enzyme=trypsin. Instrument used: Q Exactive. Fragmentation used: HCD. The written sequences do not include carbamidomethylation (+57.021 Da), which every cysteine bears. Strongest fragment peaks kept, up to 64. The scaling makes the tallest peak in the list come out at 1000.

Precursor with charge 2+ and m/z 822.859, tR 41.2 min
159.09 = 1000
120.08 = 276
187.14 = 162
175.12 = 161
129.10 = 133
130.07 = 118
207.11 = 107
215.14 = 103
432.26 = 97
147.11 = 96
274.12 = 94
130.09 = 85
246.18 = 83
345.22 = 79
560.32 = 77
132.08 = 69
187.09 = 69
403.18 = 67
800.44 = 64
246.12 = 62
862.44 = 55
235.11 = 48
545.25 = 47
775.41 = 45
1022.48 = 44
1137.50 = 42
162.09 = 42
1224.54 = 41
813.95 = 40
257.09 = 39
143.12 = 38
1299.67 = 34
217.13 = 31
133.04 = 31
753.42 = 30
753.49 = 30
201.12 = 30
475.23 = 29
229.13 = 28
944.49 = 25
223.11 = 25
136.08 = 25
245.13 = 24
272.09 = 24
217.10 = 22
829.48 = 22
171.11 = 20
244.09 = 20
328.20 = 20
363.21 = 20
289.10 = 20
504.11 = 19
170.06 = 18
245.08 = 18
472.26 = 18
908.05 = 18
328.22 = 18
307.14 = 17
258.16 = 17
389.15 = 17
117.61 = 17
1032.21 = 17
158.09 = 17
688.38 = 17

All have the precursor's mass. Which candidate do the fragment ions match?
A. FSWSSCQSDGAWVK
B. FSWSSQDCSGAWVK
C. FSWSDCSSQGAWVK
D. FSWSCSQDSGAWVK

FSWSDCSSQGAWVK (C). Matched b and y ions: 7 for A, 7 for B, 11 for C and 7 for D.

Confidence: very strong
Interpreted peaks: 120.08 [Imm-F], 129.10 [y1-H2O], 130.09 [y1-NH3], 133.04 [Imm-C(cam)], 147.11 [y1], 159.09 [Imm-W], 207.11 [a2], 217.10 [b2-H2O], 235.11 [b2], 246.12 [internal SW-CO], 246.18 [y2], 274.12 [internal SW], 389.15 [internal WSD], 403.18 [b3-H2O], 432.26 [y3], 560.32 [y5], 688.38 [y6], 775.41 [y7], 862.44 [y8], 1022.48 [y9], 1137.50 [y10], 1224.54 [y11]